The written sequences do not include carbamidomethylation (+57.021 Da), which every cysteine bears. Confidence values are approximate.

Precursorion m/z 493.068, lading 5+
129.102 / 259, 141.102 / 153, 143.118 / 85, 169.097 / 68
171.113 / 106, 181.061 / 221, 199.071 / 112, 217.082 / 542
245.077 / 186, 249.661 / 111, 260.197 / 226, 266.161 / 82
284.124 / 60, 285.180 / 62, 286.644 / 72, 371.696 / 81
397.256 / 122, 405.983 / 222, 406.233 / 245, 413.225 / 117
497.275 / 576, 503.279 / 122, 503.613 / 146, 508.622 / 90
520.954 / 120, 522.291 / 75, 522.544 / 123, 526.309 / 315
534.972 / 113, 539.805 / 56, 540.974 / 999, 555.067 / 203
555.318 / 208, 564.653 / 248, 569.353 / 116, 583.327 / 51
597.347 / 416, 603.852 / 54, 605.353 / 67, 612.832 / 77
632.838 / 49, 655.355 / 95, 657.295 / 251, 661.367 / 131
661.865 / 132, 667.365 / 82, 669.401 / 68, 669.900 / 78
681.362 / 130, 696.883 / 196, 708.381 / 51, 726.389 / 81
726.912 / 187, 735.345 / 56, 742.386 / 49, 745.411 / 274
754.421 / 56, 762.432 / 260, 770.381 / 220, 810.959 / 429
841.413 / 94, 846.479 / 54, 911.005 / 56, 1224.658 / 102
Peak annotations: 540.974 (y14^3); 217.082 (a2); 810.959 (y14^2); 762.432 (y13^2); 657.295 (b7); 564.653 (y15^3); 260.197 (y2); 770.381 (b8); 726.912 (y12^2); 245.077 (b2); 397.256 (y3); 841.413 (b9); 508.622 (y13^3); 669.900 (y11^2 13C); 669.401 (y11^2); 605.353 (y10^2); 284.124 (int. PAD); 846.479 (y15^2); 742.386 (a8)
Assignment: DEARGAGLAPADKTRLEALEHKL [good, 90%]
Calculated monoisotopic mass: 2460.3085 Da; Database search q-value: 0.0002; From protein: Enhancer of mRNA-decapping protein 4 isoform X1 (LOC113501101, A0A7E5WB31); Location: 913-935; Species: Trichoplusia ni; Order taken from the database: D1-E2, A3-G7, T14-E20, K22-L23

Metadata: Organism(s): Trichoplusia ni. Experimental condition: strain: High Five cells; material: purified recombinant human UBR4/KCMF1/CALM1 complex with copurified insect proteins; extract: HisTrap affinity and size-exclusion purification. Digestion enzyme: Asp-N. Acquisition: HCD on Orbitrap Exploris 480.